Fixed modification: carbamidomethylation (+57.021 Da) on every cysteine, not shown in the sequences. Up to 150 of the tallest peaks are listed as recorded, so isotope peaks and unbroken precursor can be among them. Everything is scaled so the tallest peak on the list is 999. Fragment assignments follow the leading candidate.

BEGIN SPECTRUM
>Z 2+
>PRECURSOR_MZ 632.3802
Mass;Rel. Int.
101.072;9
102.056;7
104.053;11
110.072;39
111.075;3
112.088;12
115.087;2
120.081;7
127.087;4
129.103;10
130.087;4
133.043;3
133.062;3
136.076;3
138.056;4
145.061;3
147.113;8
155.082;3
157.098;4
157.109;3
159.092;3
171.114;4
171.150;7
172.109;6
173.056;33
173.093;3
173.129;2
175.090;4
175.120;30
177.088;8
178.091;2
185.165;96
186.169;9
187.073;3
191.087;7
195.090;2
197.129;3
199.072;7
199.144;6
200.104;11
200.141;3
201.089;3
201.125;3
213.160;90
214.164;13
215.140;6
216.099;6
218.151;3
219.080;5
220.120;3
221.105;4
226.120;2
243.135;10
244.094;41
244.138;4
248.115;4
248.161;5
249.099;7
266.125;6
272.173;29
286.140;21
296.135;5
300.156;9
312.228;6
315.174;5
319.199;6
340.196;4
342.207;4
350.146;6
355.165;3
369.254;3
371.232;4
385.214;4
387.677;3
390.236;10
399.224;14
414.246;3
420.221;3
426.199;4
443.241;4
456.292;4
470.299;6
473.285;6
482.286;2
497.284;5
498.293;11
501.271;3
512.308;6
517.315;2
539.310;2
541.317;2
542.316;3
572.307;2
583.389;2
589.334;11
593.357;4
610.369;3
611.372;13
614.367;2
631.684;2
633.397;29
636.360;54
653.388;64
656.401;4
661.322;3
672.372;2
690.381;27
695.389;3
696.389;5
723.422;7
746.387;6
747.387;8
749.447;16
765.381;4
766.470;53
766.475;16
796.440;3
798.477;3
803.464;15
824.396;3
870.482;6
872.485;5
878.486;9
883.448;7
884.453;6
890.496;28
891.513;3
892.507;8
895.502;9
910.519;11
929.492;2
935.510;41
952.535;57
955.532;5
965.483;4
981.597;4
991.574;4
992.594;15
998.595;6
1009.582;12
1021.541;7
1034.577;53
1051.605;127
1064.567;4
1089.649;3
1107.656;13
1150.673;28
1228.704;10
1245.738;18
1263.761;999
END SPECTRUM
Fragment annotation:
- y1, 175.120
- y2, 272.173
- y5, 653.388
- y6, 766.470
- y8, 952.535
- y9, 1051.605
- y10, 1150.673
- b2, 213.160
- b3, 312.228
- b4, 369.254
- b5, 498.293
- b9, 992.594
- b10, 1089.649
- y1-H2O, 157.109
- y4-NH3, 539.310
- y5-NH3, 636.360
- y6-NH3, 749.447
- y7-NH3, 878.486
- y8-NH3, 935.510
- y9-NH3, 1034.577
- a2, 185.165
- a5, 470.299
- prec, 1263.761
- internal VGE, 286.140
- internal GEL, 300.156
- internal VGEL, 399.224
- imm. Q, 101.072
- imm. E, 102.056
- imm. R-NH3, 112.088
- a2 isotope, 186.169
- b2 isotope, 214.164
Putative peptide: LVVGELPQRPR
Certainty: 99%
Elemental formula: C56H98N18O15 | Theoretical neutral mass: 1262.7459 Da | Protein: Phosphoglyceromutase (SRIMR7_32060, A0ABY3Z917) | Position in protein: 68-78 | Organism: Streptomyces rimosus | Order not fixed by the main ion series: P7-R9

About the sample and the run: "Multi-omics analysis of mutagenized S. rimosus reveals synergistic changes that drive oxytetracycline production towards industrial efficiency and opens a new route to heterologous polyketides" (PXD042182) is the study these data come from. Origin (species): Streptomyces rimosus subsp. rimosus. Experimental condition: material: cells. Proteolytic enzyme: trypsin. The data come from Q Exactive HF. Multiply charged fragments may be listed at their singly charged m/z, since the data were charge-deconvoluted.